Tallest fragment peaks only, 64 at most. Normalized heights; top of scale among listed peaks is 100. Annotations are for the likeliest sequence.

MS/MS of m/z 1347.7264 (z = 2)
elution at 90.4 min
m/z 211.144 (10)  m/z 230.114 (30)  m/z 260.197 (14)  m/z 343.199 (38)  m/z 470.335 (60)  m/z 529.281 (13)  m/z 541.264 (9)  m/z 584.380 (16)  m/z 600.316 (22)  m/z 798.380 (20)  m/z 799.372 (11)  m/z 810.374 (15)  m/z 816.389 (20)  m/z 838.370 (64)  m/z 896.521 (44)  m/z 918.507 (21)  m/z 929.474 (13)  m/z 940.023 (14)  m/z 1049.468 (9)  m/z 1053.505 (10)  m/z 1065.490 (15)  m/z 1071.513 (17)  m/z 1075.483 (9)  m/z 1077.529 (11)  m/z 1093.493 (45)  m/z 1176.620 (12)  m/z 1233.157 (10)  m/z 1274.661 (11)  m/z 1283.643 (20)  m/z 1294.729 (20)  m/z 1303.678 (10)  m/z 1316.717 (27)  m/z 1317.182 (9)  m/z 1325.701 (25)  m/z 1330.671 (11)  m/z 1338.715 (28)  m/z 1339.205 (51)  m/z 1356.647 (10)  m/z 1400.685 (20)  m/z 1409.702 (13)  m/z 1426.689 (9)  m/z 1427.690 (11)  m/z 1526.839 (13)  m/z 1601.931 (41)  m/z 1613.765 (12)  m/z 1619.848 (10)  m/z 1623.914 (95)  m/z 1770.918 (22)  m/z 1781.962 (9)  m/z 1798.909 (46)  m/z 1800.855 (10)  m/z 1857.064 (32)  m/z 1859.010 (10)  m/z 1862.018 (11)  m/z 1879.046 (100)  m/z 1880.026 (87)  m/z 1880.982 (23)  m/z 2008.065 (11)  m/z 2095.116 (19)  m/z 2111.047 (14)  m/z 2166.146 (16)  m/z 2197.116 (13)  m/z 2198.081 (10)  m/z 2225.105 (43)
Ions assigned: nothing assigned
Putative IDs: unassigned
Precursor neutral mass: 2693.438 Da

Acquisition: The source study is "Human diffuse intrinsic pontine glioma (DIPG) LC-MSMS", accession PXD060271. Species: Homo sapiens. Recorded for this sample: material: cells; extract: anti-Flag immunoprecipitation. The proteins were cleaved with trypsin. Instrument: Q Exactive HF, HCD.